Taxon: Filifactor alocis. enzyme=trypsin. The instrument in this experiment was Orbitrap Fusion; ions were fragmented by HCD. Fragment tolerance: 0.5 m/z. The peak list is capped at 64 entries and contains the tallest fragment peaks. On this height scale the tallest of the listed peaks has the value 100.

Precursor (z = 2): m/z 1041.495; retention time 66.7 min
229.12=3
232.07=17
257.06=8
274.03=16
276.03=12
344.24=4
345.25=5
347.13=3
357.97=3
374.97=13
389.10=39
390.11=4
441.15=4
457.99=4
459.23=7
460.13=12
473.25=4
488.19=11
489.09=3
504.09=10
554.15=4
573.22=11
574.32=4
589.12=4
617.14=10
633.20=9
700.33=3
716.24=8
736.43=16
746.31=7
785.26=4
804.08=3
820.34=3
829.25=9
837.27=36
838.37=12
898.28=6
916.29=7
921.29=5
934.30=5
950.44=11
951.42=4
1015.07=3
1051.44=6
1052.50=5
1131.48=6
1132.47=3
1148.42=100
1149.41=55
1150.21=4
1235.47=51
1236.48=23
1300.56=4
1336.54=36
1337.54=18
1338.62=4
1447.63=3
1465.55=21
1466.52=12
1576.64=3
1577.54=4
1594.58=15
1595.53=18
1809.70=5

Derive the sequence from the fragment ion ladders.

The precursor ion at m/z 1041.495 carries charge 2+, so its neutral mass is 2080.975 Da.

From the C-terminus, the y series, with water plus one proton (19.018) as its origin:
y2 232.07: +213.05 = a gap, perhaps G + R, or N + V
y3 345.25: +113.18 = L/I
y4 459.23: +113.98 = N
y5 573.22: +113.99 = N
y6 736.43: +163.21 = Y
y7 837.27: +100.84 = T
y8 950.44: +113.17 = L/I
y9 1051.44: +101.00 = T
y10 1148.42: +96.98 = P
y11 1235.47: +87.05 = S
y12 1336.54: +101.07 = T
y13 1465.55: +129.01 = E
y14 1594.58: +129.03 = E
Subtracting the last y ion from MH+: 487.40 = a gap of unknown composition

Reading the b ions from the N-terminus, with a proton (1.007) as the start:
b2 274.03: +273.02 = a gap, perhaps C(+57.02) + L/I, or S + W
b3 389.10: +115.07 = D
b4 488.19: +99.09 = V
b5 617.14: +128.95 = E
b6 746.31: +129.17 = E
b8 934.30: +187.99 = a gap, perhaps G + M, or S + T

From these steps alone: [273.02 Da]DVEETSPTLTYNNL[213.05 Da]. L = Leu or Ile.

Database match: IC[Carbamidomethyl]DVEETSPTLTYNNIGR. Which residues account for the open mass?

- IC[Carbamidomethyl]: calculated 273.115, observed 273.02
- GR: calculated 213.123, observed 213.05
Total: 2080.974 Da calculated, 2080.975 Da from the precursor.

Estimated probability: 99%
Fragment assignments: 1148.42 y10; 1149.41 y10 13C; 1235.47 y11; 389.10 b3; 837.27 y7; 1336.54 y12; 1236.48 y11 13C; 1465.55 y13; 1337.54 y12 13C; 1595.53 a14; 232.07 y2; 274.03 b2; 736.43 y6; 1594.58 y14; 1466.52 y13 13C; 460.13 a4; 838.37 y7 13C; 488.19 b4; 950.44 y8; 573.22 y5; 617.14 b5; 829.25 b7-18; 916.29 b8-18; 459.23 y4; 746.31 b6; 1131.48 y10-17; 1051.44 y9; 1052.50 y9 13C; 934.30 b8; 345.25 y3; 574.32 y5 13C; 951.42 y8 13C; 589.12 a5; 390.11 b3 13C; 441.15 y4-18; 1577.54 y14-17; 1447.63 y13-18; 1576.64 y14-18; 820.34 y7-17; 489.09 b4 13C